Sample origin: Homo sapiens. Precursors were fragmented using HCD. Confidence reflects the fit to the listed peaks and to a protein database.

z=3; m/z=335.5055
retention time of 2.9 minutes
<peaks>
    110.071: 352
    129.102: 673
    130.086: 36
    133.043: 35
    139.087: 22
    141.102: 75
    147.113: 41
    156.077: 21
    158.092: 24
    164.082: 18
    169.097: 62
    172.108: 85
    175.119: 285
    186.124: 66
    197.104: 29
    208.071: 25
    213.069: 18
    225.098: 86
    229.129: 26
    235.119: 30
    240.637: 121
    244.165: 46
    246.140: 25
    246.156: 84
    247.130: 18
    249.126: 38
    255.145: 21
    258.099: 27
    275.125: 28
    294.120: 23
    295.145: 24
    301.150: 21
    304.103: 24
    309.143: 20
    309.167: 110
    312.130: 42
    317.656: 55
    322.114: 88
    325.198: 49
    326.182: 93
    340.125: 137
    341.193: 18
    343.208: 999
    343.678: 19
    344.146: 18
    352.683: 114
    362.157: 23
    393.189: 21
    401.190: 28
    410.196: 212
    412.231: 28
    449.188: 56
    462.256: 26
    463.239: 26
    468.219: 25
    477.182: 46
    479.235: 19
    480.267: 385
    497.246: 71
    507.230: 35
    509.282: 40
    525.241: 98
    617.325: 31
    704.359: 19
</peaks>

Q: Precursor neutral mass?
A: 1003.495 Da, obtained as 3 × (m/z − 1.00728).

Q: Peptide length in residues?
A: Peptide length = 9 residues.

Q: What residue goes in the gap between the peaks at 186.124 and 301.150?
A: Peak-to-peak difference 115.026; matches aspartate (D), residue mass 115.027.

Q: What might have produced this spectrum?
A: GKDSHHPAR
Conf.: 99%
Runners-up: none in contention

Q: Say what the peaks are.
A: 110.071 is H immonium | 158.092 is y1-NH3+ | 169.097 is b2-NH3+ | 172.108 is y3++ | 175.119 is y1+ | 186.124 is b2+ | 197.104 is internal-SH-CO | 225.098 is internal-SH | 229.129 is y2-NH3+ | 235.119 is internal-HP | 240.637 is y4++ | 246.156 is y2+ | 247.130 is internal-HH-CO | 275.125 is internal-HH | 301.150 is b3+ | 309.167 is y5++ | 322.114 is internal-DSH-H2O | 325.198 is y3-H2O+ | 326.182 is y3-NH3+ | 340.125 is internal-DSH | 343.208 is y3+ | 343.678 is y6-H2O++ | 344.146 is internal-SHH-H2O | 352.683 is y6++ | 362.157 is internal-SHH | 401.190 is y7-H2O++ | 410.196 is y7++ | 462.256 is y4-H2O+ | 463.239 is y4-NH3+ | 468.219 is internal-KDSH | 477.182 is internal-DSHH | 480.267 is y4+ | 497.246 is a5+ | 507.230 is b5-H2O+ | 525.241 is b5+ | 617.325 is y5+ | 704.359 is y6+

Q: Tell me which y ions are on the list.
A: y1, y2, y3, y4, y5, y6 and y7.

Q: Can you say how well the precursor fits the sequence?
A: Error -0.1 ppm vs. calculated m/z 335.5055.

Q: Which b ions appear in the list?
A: b2, b3 and b5.

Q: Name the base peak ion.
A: m/z 343.208 is identified as y3+, representing the last 3 residues (PAR), charge 1+.